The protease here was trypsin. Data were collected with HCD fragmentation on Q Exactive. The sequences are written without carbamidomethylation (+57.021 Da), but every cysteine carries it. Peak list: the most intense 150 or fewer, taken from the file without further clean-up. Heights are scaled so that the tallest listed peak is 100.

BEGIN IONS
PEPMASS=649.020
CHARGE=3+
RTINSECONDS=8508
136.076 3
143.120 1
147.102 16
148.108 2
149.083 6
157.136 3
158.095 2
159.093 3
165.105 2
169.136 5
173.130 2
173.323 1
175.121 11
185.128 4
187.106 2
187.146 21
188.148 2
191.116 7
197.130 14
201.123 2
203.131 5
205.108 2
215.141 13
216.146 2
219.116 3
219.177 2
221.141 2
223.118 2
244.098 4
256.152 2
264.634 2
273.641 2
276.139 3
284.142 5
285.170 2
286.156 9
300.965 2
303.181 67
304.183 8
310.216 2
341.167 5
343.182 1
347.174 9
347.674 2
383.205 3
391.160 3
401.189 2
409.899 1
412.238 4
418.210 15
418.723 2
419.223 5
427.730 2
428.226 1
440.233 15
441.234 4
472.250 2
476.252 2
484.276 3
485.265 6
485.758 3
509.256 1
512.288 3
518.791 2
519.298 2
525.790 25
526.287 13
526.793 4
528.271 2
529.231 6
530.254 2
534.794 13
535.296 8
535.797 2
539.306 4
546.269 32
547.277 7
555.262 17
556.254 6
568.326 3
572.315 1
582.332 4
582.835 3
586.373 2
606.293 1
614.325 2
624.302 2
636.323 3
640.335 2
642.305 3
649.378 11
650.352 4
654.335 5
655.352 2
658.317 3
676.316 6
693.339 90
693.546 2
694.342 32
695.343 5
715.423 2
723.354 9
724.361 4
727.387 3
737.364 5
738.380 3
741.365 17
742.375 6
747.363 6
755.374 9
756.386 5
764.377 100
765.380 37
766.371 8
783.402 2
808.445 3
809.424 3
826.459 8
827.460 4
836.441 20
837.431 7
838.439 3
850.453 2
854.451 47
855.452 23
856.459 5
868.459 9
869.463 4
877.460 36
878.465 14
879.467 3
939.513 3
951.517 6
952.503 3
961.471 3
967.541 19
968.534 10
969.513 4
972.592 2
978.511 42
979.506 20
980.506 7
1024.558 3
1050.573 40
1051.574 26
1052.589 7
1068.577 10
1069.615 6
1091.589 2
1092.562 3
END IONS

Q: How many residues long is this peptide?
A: Residues: 17.

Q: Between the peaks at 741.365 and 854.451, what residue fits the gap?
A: Here the gap is 113.086, a match for leucine or isoleucine (L/I) with its residue mass of 113.084.

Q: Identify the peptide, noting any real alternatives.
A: VPWGVDSLITLAFQDQR - 0.98

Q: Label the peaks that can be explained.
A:
y1: 175.121
y2: 303.181
y3: 418.210
y4: 546.269
y4^2: 273.641
y5: 693.339
y5^2: 347.174
y6: 764.377
y7: 877.460
y8: 978.511
y9: 1091.589
b2: 197.130
b4: 440.233
b5: 539.306
b6: 654.335
b7: 741.365
b8: 854.451
b9: 967.541
b10: 1068.577
y1-17: 158.095
y2-18: 285.170
y2-17: 286.156
y4-18^2: 264.634
y5-17: 676.316
b6-18: 636.323
b7-18: 723.354
b8-18: 836.441
b10-18: 1050.573
a2: 169.136
a4: 412.238
a8: 826.459
internal LA-28: 157.136
internal LA: 185.128
internal IT-28: 187.146
internal IT: 215.141
internal AF: 219.116
internal FQ: 276.139
internal PW: 284.142
internal PWG: 341.167
internal WGV: 343.182
internal PWGVD: 555.262
immonium W: 159.093
internal IT-28 M+1: 188.148
internal IT M+1: 216.146
y2 M+1: 304.183
y5^2 M+1: 347.674
b4 M+1: 441.234
y4 M+1: 547.277
y5 M+1: 694.342
y5 M+2: 695.343
b7-18 M+1: 724.361
b7 M+1: 742.375
y6 M+1: 765.380
a8 M+1: 827.460
b8 M+1: 855.452
b8 M+2: 856.459
y7 M+1: 878.465
y7 M+2: 879.467
y8 M+1: 979.506
y8 M+2: 980.506
b10-18 M+1: 1051.574

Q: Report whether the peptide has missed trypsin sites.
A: None present.

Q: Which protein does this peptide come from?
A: Fascin (FSCN1, Q16658), residues 169 to 185.

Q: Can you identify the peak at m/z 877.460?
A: The ion y7 accounts for m/z 877.460: the last 7 residues (LAFQDQR), charge 1+.